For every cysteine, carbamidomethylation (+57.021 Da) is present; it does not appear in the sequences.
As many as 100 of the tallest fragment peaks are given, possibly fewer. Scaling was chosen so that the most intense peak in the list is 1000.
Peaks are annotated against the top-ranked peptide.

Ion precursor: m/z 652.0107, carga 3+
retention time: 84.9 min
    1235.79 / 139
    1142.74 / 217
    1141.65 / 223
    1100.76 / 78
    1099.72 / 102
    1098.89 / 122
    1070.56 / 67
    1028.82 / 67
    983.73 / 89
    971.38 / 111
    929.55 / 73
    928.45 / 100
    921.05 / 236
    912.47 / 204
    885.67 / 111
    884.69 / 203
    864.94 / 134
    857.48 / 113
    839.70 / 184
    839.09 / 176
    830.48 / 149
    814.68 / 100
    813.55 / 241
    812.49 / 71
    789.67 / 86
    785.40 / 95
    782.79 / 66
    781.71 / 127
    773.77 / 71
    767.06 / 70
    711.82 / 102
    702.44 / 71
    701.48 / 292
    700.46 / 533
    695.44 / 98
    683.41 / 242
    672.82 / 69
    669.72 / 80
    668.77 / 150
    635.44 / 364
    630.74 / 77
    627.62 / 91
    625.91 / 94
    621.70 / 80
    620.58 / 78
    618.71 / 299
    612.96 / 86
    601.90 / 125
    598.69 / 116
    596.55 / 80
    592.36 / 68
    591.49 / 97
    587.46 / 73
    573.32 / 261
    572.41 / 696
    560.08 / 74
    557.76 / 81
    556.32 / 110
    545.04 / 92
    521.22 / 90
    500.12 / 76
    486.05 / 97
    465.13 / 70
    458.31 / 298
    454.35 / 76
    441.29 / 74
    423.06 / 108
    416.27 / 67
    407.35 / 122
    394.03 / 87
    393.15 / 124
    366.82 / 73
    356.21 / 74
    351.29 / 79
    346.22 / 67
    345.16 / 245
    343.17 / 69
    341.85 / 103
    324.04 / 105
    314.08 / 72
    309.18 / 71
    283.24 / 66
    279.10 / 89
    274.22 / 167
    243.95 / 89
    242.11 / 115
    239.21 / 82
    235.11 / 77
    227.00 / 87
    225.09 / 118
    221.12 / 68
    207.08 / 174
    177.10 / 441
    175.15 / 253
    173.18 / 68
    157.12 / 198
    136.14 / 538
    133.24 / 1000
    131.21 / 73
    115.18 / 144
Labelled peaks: 115.18 is b_1, 136.14 is imm Y, 157.12 is y_1-H2O, 173.18 is y_3 2+, 175.15 is y_1, 274.22 is y_2, 345.16 is y_3, 393.15 is b_3, 441.29 is y_4-NH3, 458.31 is y_4, 521.22 is b_4, 572.41 is y_5, 573.32 is y_5 isotope, 618.71 is y_11 2+ or b_11-H2O 2+, 700.46 is y_6, 701.48 is y_6 isotope, 781.71 is y_14 2+, 813.55 is y_7, 814.68 is y_7 isotope, 839.09 is y_15 2+, 884.69 is y_8, 885.67 is y_8 isotope, 971.38 is b_8, 983.73 is y_9, 1070.56 is b_9, 1141.65 is b_10, 1235.79 is y_11
Interpretation: (carb)-AYDQVVHDVALQNLAVR
Certainty: 80%
Could also be: something unlisted - 20%
Neutral mass: 1953.010 Da

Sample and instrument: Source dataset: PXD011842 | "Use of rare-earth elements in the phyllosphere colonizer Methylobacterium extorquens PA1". Species of origin: Methylorubrum extorquens PA1. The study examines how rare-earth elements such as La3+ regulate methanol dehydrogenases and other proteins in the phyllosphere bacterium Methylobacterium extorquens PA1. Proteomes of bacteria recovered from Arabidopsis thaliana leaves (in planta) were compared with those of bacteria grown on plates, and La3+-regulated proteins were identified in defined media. Conditions of this sample: strain: PA1; material: bacterial cells. Proteins were proteolysed with trypsin. Instrument: Orbitrap Fusion (fragmentation by HCD). Fragment m/z values are accurate only to about 0.5.